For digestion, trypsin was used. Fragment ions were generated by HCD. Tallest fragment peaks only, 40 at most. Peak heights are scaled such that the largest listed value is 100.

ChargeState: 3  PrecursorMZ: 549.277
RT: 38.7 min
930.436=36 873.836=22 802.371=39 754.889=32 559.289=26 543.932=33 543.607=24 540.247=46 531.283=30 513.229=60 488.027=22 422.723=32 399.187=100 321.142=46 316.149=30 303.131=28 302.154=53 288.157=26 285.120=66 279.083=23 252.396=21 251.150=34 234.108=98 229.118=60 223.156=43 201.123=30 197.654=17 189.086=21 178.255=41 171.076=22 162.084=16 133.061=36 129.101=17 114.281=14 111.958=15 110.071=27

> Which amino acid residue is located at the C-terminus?
It is arginine (R).

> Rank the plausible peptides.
{"HIQSHIQQDQQQR": 0.99}

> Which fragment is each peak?
559.29: y4, 802.37: y6 +QD, 930.44: y7 +Q, 754.89: y12(2+), 251.15: b2 +HI, 302.15: b5(2+) +QSH, 422.72: b7(2+) +IQ, 223.16: a2, 543.61: precursor-17(3+), 110.07: imm. H